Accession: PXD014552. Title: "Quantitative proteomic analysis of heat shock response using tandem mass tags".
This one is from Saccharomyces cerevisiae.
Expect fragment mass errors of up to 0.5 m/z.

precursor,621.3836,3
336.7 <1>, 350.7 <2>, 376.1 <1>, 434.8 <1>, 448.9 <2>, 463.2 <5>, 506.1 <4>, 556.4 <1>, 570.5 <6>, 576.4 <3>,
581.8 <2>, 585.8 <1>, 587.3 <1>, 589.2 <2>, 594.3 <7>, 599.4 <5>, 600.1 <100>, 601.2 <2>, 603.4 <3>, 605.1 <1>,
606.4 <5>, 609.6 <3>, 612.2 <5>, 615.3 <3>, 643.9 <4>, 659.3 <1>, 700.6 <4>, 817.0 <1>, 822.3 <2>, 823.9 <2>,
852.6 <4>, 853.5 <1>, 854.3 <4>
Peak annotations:
- 570.5: b6++
- 463.2: y2
- 852.6: y5
- 643.9: b7++
- 506.1: b5++
- 576.4: y3
- 448.9: b4++
- 581.8: y8++
- 853.5: y5 M+1
Call: [TMT6plex]-K[TMT6plex]IPVNEM[Oxidation]ISK[TMT6plex]
Match probability: 0.99
Runners-up: none close
Molecular formula: C75[13C]12H151N16[15N]3O22S | Calculated mass: 1861.1315 Da | Precursor mass error: -1.4 ppm | Intensity explained: 16% | Cleavages seen: 6 of 9 | From protein: Mitochondrial-processing peptidase subunit alpha (MAS2, P11914) | Species: Saccharomyces cerevisiae | Order taken from the database: K1-I2, P3-V4, S9-K10